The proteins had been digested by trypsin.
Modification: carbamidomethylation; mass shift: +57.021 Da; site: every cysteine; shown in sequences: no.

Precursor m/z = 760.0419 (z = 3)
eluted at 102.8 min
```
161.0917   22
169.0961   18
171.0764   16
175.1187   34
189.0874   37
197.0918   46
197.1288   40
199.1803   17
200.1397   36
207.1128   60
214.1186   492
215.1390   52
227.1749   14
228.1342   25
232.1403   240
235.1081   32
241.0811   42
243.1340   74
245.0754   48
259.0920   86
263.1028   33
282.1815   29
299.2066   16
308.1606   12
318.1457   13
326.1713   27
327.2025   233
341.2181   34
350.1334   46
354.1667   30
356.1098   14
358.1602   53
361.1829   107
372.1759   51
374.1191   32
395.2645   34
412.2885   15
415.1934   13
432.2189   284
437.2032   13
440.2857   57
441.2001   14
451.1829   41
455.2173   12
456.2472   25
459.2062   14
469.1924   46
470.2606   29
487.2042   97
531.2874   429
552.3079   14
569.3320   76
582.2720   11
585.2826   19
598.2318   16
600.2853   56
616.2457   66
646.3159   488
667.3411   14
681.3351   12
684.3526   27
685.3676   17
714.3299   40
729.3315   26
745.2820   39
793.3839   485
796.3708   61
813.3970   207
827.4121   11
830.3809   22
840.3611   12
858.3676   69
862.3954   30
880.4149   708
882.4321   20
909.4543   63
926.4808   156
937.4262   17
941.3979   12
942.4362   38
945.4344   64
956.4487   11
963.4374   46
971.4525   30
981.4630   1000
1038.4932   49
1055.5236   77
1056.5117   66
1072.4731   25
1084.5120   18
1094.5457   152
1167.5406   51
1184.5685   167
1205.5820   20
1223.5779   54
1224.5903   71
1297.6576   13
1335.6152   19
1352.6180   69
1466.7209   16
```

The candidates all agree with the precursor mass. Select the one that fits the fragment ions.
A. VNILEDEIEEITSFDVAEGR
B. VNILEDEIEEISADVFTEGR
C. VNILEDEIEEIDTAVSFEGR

Candidate A: VNILEDEIEEITSFDVAEGR.

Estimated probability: 0.99
Ion assignments: y9 (981.4630); y8 (880.4149); b2 (214.1186); y6 (646.3159); y7 (793.3839); y5 (531.2874); y4 (432.2189); y2 (232.1403); b3 (327.2025); b7 (813.3970); b10 (1184.5685); b8 (926.4808); y10 (1094.5457); y3 (361.1829); internal-LEDE (487.2042); internal-EE (259.0920); b9 (1055.5236); b5 (569.3320); internal-LE (243.1340); y11 13C (1224.5903); b8-NH3 (909.4543); b7-NH3 (796.3708); internal-SF-CO (207.1128); b4 (440.2857); y11 (1223.5779); internal-LED (358.1602); internal-IT (215.1390); b10-NH3 (1167.5406); internal-EIE (372.1759); b9-NH3 (1038.4932); internal-ED (245.0754); internal-SFD (350.1334); b2-NH3 (197.0918); internal-EE-H2O (241.0811); internal-TSFD (451.1829); internal-IT-H2O (197.1288); internal-TS (189.0874); internal-NI-CO (200.1397); y1 (175.1187); internal-NIL (341.2181); internal-FD (263.1028); internal-SF (235.1081); internal-EDE (374.1191); internal-EIE-H2O (354.1667); internal-NILE (470.2606); b6 (684.3526); internal-NI (228.1342); internal-TS-CO (161.0917); y11-H2O (1205.5820); y12-NH3 (1335.6152); internal-IL-CO (199.1803); a3 (299.2066); internal-TS-H2O (171.0764); a4 (412.2885); internal-EDE-H2O (356.1098); internal-IL (227.1749); b5-NH3 (552.3079); y4-NH3 (415.1934); b11 (1297.6576)